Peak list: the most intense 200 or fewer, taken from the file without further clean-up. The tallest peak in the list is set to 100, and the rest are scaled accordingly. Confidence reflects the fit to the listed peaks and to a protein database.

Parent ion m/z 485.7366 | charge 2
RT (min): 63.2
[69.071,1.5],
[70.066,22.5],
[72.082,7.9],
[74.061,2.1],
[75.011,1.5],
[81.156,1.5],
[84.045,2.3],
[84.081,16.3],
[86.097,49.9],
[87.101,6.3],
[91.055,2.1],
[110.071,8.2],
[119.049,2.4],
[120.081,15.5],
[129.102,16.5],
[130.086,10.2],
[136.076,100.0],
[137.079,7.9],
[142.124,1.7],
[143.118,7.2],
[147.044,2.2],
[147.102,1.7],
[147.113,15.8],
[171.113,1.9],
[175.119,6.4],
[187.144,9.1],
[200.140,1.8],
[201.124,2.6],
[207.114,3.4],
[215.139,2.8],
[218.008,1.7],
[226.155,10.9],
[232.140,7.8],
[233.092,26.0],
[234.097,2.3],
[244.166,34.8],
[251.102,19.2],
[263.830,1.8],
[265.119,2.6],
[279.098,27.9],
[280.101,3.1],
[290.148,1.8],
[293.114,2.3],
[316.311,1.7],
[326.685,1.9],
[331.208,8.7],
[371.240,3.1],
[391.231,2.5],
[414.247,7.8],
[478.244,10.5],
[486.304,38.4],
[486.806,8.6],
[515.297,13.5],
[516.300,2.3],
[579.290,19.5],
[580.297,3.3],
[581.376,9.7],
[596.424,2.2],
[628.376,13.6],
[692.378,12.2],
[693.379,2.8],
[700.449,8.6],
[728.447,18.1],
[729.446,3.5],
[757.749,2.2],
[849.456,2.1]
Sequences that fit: {"YDLTM(ox)VGR": "high"}
Elemental formula: C41H67N11O14S
Monoisotopic mass: 969.4590 Da
Precursor mass error: -0.3 ppm
Cleavages seen: 6 of 7
Measured neutral mass: 969.459 Da
Residues whose order the peaks leave open: Y1-D2
Fragment assignments: immonium Y (136.076), immonium L/I (86.097), b2 (279.098), y5 (579.290), a2 (251.102), y6-CH4SO (628.376), y5-CH4SO (515.297), y6 (692.378), y4 (478.244), y3 (331.208), immonium Y 13C (137.079), immonium V (72.082), y4-CH4SO (414.247), y2 (232.140), y1 (175.119), immonium L/I 13C (87.101), y5 13C (580.297), b2 13C (280.101), y6 13C (693.379), y5-CH4SO 13C (516.300), immonium T (74.061), y5²⁺ (290.148)
Likely interfering peptide: TLRPLFPK (2+), giving y1 (147.113), b2 (215.139), y2 (244.166), b3 (371.240), y3 (391.231), b5 (581.376), b6 (728.447)

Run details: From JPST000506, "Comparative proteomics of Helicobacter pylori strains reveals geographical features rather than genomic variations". Sample details: organism: Helicobacter pylori. The digest was prepared with trypsin.